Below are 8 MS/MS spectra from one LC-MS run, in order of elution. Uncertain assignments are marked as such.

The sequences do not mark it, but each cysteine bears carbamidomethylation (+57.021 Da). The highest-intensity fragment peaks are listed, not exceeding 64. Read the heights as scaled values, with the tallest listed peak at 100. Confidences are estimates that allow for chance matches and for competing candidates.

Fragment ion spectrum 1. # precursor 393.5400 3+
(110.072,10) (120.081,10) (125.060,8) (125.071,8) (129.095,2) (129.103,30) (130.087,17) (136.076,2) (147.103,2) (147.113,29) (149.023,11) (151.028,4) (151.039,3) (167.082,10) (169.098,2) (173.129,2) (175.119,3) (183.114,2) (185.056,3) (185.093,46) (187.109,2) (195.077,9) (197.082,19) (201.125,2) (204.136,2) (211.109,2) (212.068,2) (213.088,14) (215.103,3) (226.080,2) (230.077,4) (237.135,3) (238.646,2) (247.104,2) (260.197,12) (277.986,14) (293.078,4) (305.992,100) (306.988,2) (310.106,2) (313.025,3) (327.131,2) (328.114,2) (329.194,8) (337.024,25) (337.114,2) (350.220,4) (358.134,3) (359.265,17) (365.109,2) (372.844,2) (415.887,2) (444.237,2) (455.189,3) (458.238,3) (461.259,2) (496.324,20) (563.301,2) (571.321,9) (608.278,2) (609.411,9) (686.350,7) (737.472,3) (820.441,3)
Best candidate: DPNN[Deamidated]QLHVIK (40%); or DPN[Deamidated]NQLHVIK (40%); or DPNNQ[Deamidated]LHVIK (5%); or DPNNQLHVIK selected as M+1 (5%)
Taxon: Homo sapiens
Annotation, taking the likeliest candidate:
* 185.093 = a2
* 129.103 = y1-H2O
* 147.113 = y1
* 496.324 = y4
* 130.087 = y1-NH3
* 359.265 = y3
* 213.088 = b2
* 260.197 = y2
* 110.072 = immonium H
* 609.411 = y5
* 195.077 = b2-H2O
* 350.220 = internal LHV
* 358.134 = internal NN[Deamidated]Q
* 737.472 = y6
* 455.189 = internal PNN[Deamidated]Q
* 310.106 = b3-NH3
* 327.131 = b3

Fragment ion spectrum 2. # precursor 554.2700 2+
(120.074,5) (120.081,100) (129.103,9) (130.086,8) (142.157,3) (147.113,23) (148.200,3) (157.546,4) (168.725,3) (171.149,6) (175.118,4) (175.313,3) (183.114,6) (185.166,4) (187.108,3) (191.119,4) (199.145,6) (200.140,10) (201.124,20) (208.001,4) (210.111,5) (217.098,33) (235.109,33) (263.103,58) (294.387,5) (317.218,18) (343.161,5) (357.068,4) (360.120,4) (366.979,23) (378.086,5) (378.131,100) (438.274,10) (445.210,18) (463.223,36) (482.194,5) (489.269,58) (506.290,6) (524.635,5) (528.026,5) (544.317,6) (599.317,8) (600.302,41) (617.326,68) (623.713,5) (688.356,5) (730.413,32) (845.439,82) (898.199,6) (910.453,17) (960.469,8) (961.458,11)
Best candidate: FDN[Deamidated]IQGDAVK (99%)
Modifications: deamidation on N3
Taxon: Homo sapiens
Residues whose order the peaks leave open: G6-D7, A8-V9
Annotation:
* 120.081 = immonium F
* 378.131 = b3
* 845.439 = y8
* 617.326 = y6
* 489.269 = y5
* 263.103 = b2
* 600.302 = y6-NH3
* 235.109 = a2
* 730.413 = y7
* 147.113 = y1
* 317.218 = y3
* 129.103 = y1-H2O
* 960.469 = y9
* 130.086 = y1-NH3
* 599.317 = y6-H2O
* 343.161 = internal GDAV
* 360.120 = b3-H2O

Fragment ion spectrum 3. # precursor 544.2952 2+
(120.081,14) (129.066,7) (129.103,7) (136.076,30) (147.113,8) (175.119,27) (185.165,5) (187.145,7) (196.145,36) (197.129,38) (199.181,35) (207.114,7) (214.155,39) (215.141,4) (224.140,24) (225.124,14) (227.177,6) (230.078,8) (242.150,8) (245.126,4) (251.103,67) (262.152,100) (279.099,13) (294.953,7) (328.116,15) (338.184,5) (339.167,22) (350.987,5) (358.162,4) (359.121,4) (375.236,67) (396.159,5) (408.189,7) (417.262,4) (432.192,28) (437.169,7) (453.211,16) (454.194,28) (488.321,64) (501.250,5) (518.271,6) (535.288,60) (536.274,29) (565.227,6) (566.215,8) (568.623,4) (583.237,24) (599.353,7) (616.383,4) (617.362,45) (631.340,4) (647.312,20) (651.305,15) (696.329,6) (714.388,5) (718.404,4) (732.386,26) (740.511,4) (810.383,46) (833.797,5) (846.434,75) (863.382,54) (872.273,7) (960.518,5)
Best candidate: QLNDQ[Deamidated]LISR (90%)
Modifications: deamidation on Q5
Taxon: Homo sapiens
Residues whose order the peaks leave open: Q1-L2
Annotation:
* 262.152 = y2
* 846.434 = y7
* 375.236 = y3
* 488.321 = y4
* 535.288 = prec-H2O 2+
* 617.362 = y5
* 214.155 = a2
* 199.181 = internal LI-CO
* 454.194 = b4-NH3
* 175.119 = y1
* 732.386 = y6
* 224.140 = b2-H2O
* 583.237 = b5-NH3
* 339.167 = b3-NH3
* 453.211 = b4-H2O
* 225.124 = b2-NH3
* 230.078 = internal ND
* 242.150 = b2
* 599.353 = y5-H2O
* 227.177 = internal LI
* 338.184 = b3-H2O
* 245.126 = y2-NH3
* 358.162 = internal DQ[Deamidated]L
* 359.121 = internal NDQ[Deamidated]

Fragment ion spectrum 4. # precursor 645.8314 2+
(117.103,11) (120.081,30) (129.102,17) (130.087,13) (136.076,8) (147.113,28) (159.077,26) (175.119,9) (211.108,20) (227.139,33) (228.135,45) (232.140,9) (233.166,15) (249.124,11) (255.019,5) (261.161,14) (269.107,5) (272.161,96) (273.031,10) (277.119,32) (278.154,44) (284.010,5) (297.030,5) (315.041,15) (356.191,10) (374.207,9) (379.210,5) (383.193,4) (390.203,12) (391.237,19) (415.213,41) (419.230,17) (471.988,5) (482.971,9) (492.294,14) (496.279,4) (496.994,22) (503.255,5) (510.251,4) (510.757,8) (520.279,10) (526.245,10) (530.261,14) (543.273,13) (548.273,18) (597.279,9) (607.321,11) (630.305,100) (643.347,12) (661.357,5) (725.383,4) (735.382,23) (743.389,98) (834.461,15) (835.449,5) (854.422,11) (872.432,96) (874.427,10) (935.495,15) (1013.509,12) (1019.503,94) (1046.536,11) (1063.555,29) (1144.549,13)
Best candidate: TGLFELSQHMK (99%)
Modifications: none
Taxon: Homo sapiens
Residues whose order the peaks leave open: T1-G2
Annotation:
* 630.305 = y5
* 743.389 = y6
* 272.161 = b3
* 872.432 = y7
* 1019.503 = y8
* 278.154 = y2
* 415.213 = y3
* 277.119 = internal FE
* 120.081 = immonium F
* 147.113 = y1
* 159.077 = b2
* 391.237 = a4
* 548.273 = b5
* 419.230 = b4
* 129.102 = y1-H2O
* 233.166 = internal LF-CO
* 261.161 = internal LF
* 530.261 = b5-H2O
* 130.087 = y1-NH3
* 543.273 = y4
* 1144.549 = b10
* 1013.509 = b9
* 390.203 = internal LFE
* 643.347 = b6-H2O
* 854.422 = y7-H2O
* 249.124 = internal FE-CO
* 526.245 = y4-NH3
* 520.279 = a5
* 269.107 = internal HM
* 661.357 = b6
* 725.383 = y6-H2O
* 510.251 = y8 2+

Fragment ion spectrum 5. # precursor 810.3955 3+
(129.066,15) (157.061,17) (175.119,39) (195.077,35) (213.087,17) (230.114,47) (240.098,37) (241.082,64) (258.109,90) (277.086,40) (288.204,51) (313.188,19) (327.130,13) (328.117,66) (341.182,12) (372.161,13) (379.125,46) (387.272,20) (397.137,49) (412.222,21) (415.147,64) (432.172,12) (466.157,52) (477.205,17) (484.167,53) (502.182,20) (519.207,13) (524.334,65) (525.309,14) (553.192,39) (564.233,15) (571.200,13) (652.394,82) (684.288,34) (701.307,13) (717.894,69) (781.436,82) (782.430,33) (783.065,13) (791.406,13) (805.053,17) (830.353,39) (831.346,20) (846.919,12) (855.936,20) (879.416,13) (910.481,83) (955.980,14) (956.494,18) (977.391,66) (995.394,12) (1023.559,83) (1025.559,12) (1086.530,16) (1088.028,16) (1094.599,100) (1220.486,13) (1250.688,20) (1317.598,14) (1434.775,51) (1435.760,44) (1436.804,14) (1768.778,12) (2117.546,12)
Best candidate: QESSSSLEM[Oxidation]PSGVALEEGAHVLR (99%)
Modifications: oxidation on M9
Taxon: Homo sapiens
Residues whose order the peaks leave open: Q1-E2, S6-L7, P10-S11, G12-V13, G18-A19
Annotation:
* 1094.599 = y10
* 258.109 = b2
* 910.481 = y8
* 1023.559 = y9
* 652.394 = y6
* 781.436 = y7
* 717.894 = y14 2+
* 977.391 = b9-H2O
* 328.117 = b3-NH3
* 524.334 = y4
* 241.082 = b2-NH3
* 415.147 = b4-NH3
* 1434.775 = y14
* 288.204 = y2
* 230.114 = a2
* 277.086 = internal EM[Oxidation]
* 175.119 = y1
* 830.353 = b8-H2O
* 240.098 = b2-H2O
* 412.222 = internal PSGVA
* 855.936 = y16 2+
* 831.346 = b8-NH3
* 502.182 = b5-NH3
* 387.272 = y3
* 1250.688 = y12
* 477.205 = internal SLEM[Oxidation]
* 1086.530 = y21 2+
* 129.066 = internal GA
* 955.980 = y18 2+
* 525.309 = internal PSGVAL
* 791.406 = y15 2+
* 327.130 = b3-H2O
* 519.207 = b5
* 701.307 = b7-H2O
* 995.394 = b9
* 432.172 = b4
* 341.182 = internal PSGV
* 846.919 = y16-H2O 2+

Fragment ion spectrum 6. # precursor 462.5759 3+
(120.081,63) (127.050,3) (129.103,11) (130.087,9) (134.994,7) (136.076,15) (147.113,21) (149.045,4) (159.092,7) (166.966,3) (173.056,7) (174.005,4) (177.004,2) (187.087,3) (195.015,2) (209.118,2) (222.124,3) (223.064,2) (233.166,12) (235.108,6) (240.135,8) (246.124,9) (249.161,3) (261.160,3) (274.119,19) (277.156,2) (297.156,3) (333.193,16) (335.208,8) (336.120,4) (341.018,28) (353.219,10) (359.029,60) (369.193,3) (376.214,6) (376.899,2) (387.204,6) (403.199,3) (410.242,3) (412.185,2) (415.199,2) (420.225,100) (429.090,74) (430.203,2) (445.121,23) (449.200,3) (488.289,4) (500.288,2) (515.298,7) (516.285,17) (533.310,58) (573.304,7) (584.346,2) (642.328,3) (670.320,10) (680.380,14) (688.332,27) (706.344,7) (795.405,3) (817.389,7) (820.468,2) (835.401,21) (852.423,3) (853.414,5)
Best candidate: EKLYGDFLSWK (99%)
Modifications: none
Taxon: Homo sapiens
Residues whose order the peaks leave open: E1-Y4
Annotation:
* 420.225 = y3
* 120.081 = immonium F
* 533.310 = y4
* 688.332 = b6-H2O
* 147.113 = y1
* 835.401 = b7-H2O
* 274.119 = internal SW
* 516.285 = b4-H2O
* 333.193 = y2
* 136.076 = immonium Y
* 680.380 = y5
* 233.166 = internal FL-CO
* 129.103 = y1-H2O
* 353.219 = b3-H2O
* 246.124 = internal SW-CO
* 130.087 = y1-NH3
* 240.135 = b2-H2O
* 515.298 = y4-H2O
* 173.056 = internal GD
* 159.092 = immonium W
* 706.344 = b6
* 573.304 = b5-H2O
* 387.204 = internal LSW
* 853.414 = b7
* 336.120 = internal YGD
* 403.199 = y3-NH3
* 249.161 = internal LY-CO
* 261.160 = internal FL
* 795.405 = y6
* 369.193 = internal LSW-H2O
* 852.423 = y7
* 277.156 = internal LY

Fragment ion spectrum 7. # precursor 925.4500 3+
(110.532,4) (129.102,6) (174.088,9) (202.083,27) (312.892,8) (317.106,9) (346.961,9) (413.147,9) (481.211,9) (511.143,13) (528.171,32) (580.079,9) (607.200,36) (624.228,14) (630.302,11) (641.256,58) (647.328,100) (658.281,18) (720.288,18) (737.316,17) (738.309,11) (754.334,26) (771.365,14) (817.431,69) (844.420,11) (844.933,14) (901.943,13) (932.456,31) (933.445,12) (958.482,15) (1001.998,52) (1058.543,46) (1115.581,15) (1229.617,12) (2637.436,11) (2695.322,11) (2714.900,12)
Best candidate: NSDNNLLSLDGLDNEVKDGLPNNFR selected as M+1 (85%)
Modifications: none
Taxon: Homo sapiens
Residues whose order the peaks leave open: N1-S2, N4-L6, G11-K17, G19-L20, P21-R25
Annotation:
* 647.328 = y5
* 817.431 = y7
* 641.256 = b6-NH3
* 1001.998 = y18 2+
* 1058.543 = y19 2+
* 528.171 = b5-NH3
* 932.456 = y8
* 202.083 = b2
* 754.334 = b7-NH3
* 658.281 = b6
* 958.482 = y17 2+
* 771.365 = b7
* 901.943 = y16 2+
* 844.420 = y15 2+
* 630.302 = y5-NH3
* 174.088 = a2
* 413.147 = b4-H2O
* 317.106 = b3

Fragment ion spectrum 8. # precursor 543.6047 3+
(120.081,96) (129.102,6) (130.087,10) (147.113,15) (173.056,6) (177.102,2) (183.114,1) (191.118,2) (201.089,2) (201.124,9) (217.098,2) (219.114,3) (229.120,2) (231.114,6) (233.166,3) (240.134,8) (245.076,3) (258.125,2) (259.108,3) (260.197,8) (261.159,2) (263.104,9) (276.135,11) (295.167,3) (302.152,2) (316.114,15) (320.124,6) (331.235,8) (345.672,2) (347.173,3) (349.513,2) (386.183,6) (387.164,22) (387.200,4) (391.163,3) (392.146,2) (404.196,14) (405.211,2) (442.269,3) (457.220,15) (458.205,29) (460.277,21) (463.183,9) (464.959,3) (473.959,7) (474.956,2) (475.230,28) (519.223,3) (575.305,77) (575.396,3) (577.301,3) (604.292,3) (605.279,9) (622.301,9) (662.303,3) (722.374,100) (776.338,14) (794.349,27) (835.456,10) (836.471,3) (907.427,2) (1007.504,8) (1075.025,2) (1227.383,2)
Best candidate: QFQAFGDLFDEAIK (99%)
Modifications: none
Taxon: Homo sapiens
Residues whose order the peaks leave open: Q1-F2, G6-D7
Annotation:
* 722.374 = y6
* 120.081 = immonium F
* 575.305 = y5
* 458.205 = b4-NH3
* 475.230 = b4
* 794.349 = b7
* 387.164 = b3-NH3
* 460.277 = y4
* 147.113 = y1
* 457.220 = b4-H2O
* 316.114 = internal DEA
* 404.196 = b3
* 776.338 = b7-H2O
* 276.135 = b2
* 835.456 = y7
* 130.087 = y1-NH3
* 463.183 = internal FDEA
* 201.124 = internal DL-CO
* 263.104 = internal FD
* 622.301 = b5
* 605.279 = b5-NH3
* 331.235 = y3
* 1007.504 = y9
* 260.197 = y2
* 173.056 = internal GD
* 320.124 = internal FGD
* 129.102 = y1-H2O
* 386.183 = b3-H2O
* 442.269 = y4-H2O
* 604.292 = b5-H2O
* 245.076 = internal DE
* 233.166 = internal LF-CO
* 391.163 = internal AFGD
* 259.108 = b2-NH3
* 219.114 = internal AF
* 347.173 = internal FQA
* 907.427 = b8
* 258.125 = b2-H2O
* 392.146 = internal FDE
* 229.120 = internal DL
* 201.089 = internal EA
* 261.159 = internal LF
* 191.118 = internal AF-CO

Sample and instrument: The sample under study is from Homo sapiens. Proteolysis: trypsin. Fragmentation used: HCD.